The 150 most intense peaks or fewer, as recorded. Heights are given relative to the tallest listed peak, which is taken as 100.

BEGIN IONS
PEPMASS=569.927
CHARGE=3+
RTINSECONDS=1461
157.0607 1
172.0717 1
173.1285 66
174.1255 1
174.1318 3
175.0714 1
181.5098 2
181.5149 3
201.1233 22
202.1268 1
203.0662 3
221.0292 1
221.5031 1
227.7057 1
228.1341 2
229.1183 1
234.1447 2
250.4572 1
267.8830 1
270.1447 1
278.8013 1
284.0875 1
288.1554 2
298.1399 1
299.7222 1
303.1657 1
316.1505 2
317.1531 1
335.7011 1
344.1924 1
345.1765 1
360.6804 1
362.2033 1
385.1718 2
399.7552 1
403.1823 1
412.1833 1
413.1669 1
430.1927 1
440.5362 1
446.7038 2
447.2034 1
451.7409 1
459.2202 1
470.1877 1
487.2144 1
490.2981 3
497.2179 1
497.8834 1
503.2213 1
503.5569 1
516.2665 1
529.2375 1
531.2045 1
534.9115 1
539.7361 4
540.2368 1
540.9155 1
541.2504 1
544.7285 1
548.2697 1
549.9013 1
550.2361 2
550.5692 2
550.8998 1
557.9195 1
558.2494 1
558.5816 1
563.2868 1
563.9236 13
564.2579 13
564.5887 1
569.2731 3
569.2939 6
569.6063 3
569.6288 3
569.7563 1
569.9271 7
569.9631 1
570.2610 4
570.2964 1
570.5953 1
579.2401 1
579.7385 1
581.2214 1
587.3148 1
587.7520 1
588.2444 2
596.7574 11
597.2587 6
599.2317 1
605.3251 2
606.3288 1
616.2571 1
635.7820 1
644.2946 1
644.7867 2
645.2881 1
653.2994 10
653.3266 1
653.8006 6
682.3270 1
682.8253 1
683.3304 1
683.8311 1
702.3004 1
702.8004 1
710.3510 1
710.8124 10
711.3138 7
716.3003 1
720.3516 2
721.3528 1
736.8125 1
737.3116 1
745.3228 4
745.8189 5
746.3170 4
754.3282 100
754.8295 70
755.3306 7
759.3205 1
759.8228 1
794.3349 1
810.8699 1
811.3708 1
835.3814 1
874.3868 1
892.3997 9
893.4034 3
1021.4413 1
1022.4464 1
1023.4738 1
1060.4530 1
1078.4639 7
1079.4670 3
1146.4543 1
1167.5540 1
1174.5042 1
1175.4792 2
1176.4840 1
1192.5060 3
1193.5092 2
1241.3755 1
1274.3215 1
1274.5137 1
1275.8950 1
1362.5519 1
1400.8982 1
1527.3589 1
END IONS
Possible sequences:
- SLSDLNGEGDDDKQSK: 0.99
Modified residues: none
Monoisotopic mass: 1706.7595 Da
Cleavages seen: 14 of 15
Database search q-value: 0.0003
Protein match: UBX domain-containing protein (CHLRE_01g034451v5, A0A2K3E6Y7)
Location: 6-21
Organism: Chlamydomonas reinhardtii
Fragment matches: 172.0717 int(NG); 173.1285 a2+; 174.1318 a2+ 13C; 175.0714 int(SD-CO); 201.1233 b2+; 202.1268 b2+ 13C; 203.0662 int(SD); 228.1341 int(LN); 229.1183 int(DL); 234.1447 y2+; 270.1447 b3-H2O+; 288.1554 b3+; 298.1399 int(LSD-H2O); 303.1657 y5++; 316.1505 int(LSD); 317.1531 int(LSD) 13C; 344.1924 y3-H2O+; 345.1765 y3-NH3+; 360.6804 y6++; 362.2033 y3+; 385.1718 b4-H2O+; 403.1823 b4+; 430.1927 int(SDLN); 446.7038 y8++; 447.2034 y8++ 13C; 459.2202 int(DKQS); 487.2144 int(DDKQ); 490.2981 y4+; 503.2213 y14+++; 503.5569 y14+++ 13C; 516.2665 b5+; 539.7361 y10++; 540.2368 y10++ 13C; 540.9155 y15+++; 541.2504 y15+++ 13C; 563.9236 prec-H2O+++; 564.2579 prec-H2O+++ 13C; 564.5887 prec-H2O+++ 13C2; 569.9271 prec+++; 570.2610 prec+++ 13C; 570.5953 prec+++ 13C2; 587.3148 y5-H2O+; 587.7520 y11-H2O++; 588.2444 y11-NH3++; 596.7574 y11++; 597.2587 y11++ 13C; 605.3251 y5+; 606.3288 y5+ 13C; 644.2946 y12-H2O++; 644.7867 y12-NH3++; 645.2881 y12-NH3++ 13C; 653.2994 y12++; 653.8006 y12++ 13C; 702.3004 y13-NH3++; 702.8004 y13-NH3++ 13C; 710.8124 y13++; 711.3138 y13++ 13C; 720.3516 y6+; 721.3528 y6+ 13C; 745.3228 y14-H2O++; 745.8189 y14-NH3++; 746.3170 y14-NH3++ 13C; 754.3282 y14++; 754.8295 y14++ 13C; 755.3306 y14++ 13C2; 810.8699 y15++; 811.3708 y15++ 13C; 835.3814 y7+; 874.3868 y8-H2O+; 892.3997 y8+; 893.4034 y8+ 13C; 1021.4413 y9+; 1022.4464 y9+ 13C; 1060.4530 y10-H2O+; 1078.4639 y10+; 1079.4670 y10+ 13C; 1174.5042 y11-H2O+; 1175.4792 y11-NH3+; 1176.4840 y11-NH3+ 13C; 1192.5060 y11+; 1193.5092 y11+ 13C

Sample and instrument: Biological source: Chlamydomonas reinhardtii. The sample: strain: CC-4422 (dhc1b-3, mt+); genotype: dhc1b-3 temperature-sensitive dynein-2 heavy chain mutant; material: cilia; treatment: 34 °C for 10 hours, in situ DSSO cross-linking; medium: Tris-acetate-phosphate (TAP); extract: DSSO cross-linked peptides, size exclusion chromatography fraction; fraction: SEC B12. The peptides result from digestion with trypsin. Spectra from Orbitrap Eclipse.